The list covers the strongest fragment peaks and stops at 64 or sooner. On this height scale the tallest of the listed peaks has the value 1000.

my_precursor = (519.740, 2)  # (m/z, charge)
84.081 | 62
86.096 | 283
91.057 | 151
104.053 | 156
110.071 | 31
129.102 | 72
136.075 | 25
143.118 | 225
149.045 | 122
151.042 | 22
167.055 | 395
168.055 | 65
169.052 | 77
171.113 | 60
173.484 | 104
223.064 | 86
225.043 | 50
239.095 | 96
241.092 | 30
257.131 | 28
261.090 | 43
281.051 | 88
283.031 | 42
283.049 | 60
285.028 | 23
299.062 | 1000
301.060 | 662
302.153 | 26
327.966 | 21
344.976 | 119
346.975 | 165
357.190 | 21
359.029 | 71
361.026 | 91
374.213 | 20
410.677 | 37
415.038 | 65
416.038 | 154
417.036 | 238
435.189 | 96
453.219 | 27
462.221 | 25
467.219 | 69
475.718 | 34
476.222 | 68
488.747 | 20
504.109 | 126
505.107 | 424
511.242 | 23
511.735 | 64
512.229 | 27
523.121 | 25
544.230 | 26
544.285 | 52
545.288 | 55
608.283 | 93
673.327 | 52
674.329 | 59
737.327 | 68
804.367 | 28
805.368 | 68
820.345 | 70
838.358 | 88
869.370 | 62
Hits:
1. GLMESM(+15.99)RQA | very likely
Mods: oxidation on M6
Molecular formula: C40H71N13O15S2
Intensity explained: 16%
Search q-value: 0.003
From protein: Forkhead box protein J3 (FOXJ3, Q9UPW0)
Peak assignments: 374.213 = y3+ +RQA; 608.283 = y5+ +SM(+15.99); 737.327 = y6+ +E; 171.113 = b2+ +GL; 302.153 = b3+ +M; 357.190 = y3-NH3+; 544.285 = y5-CH4SO+; 673.327 = y6-CH4SO+; 804.367 = y7-CH4SO+; 143.118 = a2+; 86.096 = L/I immonium; 104.053 = M immonium

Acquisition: Organism: Homo sapiens. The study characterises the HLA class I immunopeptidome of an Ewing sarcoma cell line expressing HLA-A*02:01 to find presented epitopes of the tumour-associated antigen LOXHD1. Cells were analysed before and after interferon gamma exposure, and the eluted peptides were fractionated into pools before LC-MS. The peptides went into the measurement without being digested by a protease. Fragmentation was carried out by HCD, with Orbitrap Fusion as the instrument.